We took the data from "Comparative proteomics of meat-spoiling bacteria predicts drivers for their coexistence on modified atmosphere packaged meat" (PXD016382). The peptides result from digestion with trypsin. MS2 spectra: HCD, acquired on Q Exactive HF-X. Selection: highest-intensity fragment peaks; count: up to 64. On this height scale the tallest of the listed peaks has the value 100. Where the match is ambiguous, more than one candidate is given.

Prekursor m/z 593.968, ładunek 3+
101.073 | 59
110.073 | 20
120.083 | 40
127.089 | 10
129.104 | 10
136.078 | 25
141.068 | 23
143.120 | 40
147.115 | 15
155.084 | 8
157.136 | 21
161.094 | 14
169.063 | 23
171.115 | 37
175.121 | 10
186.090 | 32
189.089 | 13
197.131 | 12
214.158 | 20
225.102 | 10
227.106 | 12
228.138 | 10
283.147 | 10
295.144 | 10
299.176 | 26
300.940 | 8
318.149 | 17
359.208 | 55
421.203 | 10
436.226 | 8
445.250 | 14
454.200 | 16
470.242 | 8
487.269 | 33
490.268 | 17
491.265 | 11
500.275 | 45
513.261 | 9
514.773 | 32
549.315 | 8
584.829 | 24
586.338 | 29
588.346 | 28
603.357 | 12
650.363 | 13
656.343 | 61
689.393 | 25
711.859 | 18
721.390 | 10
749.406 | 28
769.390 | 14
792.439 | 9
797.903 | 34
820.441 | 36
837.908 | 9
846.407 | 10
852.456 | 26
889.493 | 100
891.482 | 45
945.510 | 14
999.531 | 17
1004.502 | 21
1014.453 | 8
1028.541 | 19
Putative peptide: ANGPEPWHAAYVQPSR
Estimated confidence: good
Molecular formula: C80H114N24O23 | Monoisotopic mass: 1778.8489 Da | Backbone bonds with an ion: 11 of 15 | Precursor neutral mass: 1778.882 Da
Ion assignments: 656.343 is y11²⁺, 101.073 is Q immonium, 359.208 is y3, 891.482 is y8, 820.441 is y7, 797.903 is y14²⁺, 487.269 is y4, 514.773 is y9²⁺, 186.090 is b2, 586.338 is y5, 749.406 is y6, 136.078 is Y immonium, 169.063 is b2-NH3, 110.073 is H immonium, 1028.541 is y9, 711.859 is y12-H2O²⁺, 769.390 is y13²⁺, 175.121 is y1, 225.102 is b3-H2O, 846.407 is y15-NH3²⁺, 421.203 is int(PWH), 513.261 is y13³⁺, 470.242 is y4-NH3, 1014.453 is b10-NH3
Another precursor seems to contribute: AVQPAATLAMSK/2 at m/z 594.33, with 147.115 is y1, 171.115 is b2, 299.176 is b3, 436.226 is y4, 549.315 is y5, 650.363 is y6, 792.439 is y8, 889.493 is y9